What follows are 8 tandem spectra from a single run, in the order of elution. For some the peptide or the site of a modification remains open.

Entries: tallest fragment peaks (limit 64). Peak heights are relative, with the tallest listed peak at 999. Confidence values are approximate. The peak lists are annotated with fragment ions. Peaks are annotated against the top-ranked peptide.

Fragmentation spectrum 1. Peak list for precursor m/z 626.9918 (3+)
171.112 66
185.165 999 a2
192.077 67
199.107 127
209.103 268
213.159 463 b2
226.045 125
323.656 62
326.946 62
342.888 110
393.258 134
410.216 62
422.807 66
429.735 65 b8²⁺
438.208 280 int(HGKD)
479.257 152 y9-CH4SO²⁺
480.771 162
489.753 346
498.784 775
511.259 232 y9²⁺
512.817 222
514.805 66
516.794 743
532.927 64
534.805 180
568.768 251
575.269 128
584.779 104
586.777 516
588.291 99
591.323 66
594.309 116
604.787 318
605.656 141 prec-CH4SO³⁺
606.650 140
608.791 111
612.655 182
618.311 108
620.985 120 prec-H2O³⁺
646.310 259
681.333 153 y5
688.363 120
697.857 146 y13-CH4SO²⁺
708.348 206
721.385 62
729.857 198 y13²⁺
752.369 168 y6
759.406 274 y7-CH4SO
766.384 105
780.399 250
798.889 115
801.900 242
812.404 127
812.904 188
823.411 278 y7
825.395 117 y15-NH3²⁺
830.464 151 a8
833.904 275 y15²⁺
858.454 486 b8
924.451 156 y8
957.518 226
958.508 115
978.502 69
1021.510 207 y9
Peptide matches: {"VIAHGKDHPTAATK(carb)M(ox)SR": "40%", "something else": "60%"}

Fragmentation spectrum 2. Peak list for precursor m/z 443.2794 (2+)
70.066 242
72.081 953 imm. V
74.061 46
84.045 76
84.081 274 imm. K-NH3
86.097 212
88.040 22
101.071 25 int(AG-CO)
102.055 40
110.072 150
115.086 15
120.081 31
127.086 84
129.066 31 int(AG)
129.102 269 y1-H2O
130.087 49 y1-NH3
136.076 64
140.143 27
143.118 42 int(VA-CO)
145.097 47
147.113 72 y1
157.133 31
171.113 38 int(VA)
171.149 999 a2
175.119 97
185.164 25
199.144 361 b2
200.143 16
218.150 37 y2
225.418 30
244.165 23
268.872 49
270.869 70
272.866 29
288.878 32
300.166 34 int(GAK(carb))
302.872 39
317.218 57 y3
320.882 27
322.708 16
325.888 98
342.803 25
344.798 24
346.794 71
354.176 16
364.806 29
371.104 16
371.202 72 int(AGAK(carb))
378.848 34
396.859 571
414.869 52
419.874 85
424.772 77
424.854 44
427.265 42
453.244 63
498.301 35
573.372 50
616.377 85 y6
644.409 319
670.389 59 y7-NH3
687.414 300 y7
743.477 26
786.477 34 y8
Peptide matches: {"VVAGAK(carb)VAK": "90%"}

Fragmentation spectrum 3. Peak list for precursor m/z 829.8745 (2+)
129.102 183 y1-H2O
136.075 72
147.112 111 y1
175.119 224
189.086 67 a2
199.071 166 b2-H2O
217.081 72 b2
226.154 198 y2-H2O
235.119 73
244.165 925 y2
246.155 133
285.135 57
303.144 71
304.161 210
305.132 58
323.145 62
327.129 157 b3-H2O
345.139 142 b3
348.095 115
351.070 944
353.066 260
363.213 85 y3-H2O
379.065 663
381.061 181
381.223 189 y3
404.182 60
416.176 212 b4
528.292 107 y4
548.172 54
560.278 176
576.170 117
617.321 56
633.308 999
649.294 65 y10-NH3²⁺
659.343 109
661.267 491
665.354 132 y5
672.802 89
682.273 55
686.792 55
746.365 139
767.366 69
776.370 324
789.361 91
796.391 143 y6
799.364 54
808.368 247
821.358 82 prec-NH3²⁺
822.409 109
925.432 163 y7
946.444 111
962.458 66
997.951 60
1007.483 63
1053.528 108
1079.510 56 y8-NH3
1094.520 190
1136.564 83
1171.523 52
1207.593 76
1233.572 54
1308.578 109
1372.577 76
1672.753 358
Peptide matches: {"DTQAM(ox)K(carb)EMHFHPK": "90%"}

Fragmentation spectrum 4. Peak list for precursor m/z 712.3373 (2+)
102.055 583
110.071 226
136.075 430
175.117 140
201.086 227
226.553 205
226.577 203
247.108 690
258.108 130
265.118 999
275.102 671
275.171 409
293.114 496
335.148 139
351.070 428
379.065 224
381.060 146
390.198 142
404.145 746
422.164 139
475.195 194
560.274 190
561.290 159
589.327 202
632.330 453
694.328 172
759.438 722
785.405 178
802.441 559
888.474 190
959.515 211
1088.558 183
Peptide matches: unknown

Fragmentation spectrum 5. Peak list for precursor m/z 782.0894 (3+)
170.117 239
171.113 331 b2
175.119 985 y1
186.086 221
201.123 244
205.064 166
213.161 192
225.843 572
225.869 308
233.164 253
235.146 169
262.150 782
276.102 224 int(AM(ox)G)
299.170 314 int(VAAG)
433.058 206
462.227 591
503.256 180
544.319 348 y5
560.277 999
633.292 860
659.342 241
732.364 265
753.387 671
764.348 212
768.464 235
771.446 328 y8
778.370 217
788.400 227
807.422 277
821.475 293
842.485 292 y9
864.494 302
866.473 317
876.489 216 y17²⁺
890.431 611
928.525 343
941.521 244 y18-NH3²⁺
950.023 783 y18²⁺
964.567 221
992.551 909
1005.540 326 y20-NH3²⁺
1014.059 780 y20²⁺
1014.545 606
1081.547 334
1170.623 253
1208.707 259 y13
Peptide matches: {"VAM(ox)GAFDK(carb)TRPVVAAGAVGLAQR": "40%", "something else": "60%"}

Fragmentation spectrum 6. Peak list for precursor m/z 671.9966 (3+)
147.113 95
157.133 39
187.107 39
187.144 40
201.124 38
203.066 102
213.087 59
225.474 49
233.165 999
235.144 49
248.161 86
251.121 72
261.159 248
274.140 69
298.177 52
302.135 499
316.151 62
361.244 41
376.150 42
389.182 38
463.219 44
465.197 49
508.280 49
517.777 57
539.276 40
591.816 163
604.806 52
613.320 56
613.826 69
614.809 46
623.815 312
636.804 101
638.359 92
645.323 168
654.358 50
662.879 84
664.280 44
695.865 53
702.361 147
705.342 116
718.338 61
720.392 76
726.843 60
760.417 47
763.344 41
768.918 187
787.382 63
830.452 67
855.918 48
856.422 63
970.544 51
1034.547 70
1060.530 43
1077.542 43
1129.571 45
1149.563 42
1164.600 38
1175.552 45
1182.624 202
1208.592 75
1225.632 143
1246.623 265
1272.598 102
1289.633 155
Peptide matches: none found

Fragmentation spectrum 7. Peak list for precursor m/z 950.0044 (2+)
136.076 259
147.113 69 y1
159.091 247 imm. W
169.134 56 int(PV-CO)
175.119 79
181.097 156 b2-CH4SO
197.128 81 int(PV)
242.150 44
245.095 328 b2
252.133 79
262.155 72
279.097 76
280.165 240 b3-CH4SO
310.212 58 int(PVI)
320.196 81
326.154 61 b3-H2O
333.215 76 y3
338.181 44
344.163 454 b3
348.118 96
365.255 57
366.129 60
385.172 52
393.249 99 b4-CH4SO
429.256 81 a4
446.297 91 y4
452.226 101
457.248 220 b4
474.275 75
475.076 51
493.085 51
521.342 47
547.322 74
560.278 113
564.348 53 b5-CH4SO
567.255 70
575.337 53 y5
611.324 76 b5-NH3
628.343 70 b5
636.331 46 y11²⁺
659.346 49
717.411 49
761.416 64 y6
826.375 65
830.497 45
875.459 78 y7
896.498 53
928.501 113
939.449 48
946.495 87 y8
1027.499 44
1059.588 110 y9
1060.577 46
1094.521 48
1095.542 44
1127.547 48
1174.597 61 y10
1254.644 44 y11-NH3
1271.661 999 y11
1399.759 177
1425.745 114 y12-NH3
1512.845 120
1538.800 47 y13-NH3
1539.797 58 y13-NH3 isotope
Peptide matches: {"M(ox)PVIK(carb)PDIANWELSVK": "85%", "something else": "15%"}

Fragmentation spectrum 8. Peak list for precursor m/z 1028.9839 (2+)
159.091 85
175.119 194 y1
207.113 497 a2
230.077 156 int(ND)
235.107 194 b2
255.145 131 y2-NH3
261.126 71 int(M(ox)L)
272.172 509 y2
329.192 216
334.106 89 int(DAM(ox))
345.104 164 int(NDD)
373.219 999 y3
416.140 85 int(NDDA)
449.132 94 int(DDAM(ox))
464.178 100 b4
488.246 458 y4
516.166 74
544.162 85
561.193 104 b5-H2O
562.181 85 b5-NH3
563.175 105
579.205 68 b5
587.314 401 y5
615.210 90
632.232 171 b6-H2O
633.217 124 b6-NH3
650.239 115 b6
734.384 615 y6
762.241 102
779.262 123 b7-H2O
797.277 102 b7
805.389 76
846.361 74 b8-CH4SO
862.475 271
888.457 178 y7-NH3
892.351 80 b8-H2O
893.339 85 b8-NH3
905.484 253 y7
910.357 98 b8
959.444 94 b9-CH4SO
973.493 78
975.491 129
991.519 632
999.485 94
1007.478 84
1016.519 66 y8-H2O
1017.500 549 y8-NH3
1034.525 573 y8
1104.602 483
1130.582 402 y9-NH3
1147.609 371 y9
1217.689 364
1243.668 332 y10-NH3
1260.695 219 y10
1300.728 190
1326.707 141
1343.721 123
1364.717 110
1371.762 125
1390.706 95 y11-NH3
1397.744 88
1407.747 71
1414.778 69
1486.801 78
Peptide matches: {"SFNDDAM(ox)LIEK(carb)FVDTPR": "90%"}

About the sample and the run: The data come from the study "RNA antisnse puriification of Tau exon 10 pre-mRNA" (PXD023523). The sample was sourced from Homo sapiens. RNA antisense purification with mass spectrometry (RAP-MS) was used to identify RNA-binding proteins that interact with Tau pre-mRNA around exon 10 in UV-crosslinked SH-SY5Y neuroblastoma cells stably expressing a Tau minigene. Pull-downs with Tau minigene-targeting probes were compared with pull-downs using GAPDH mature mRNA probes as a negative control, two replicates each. Sample conditions: strain: SH-SY5Y; material: cells; genotype: stably expressing Tau minigene; treatment: Tau minigene pre-mRNA probe pull-down; extract: RNA antisense purification after UV crosslinking. The digestion used trypsin. Precursors were fragmented using HCD; instrument: Q Exactive HF.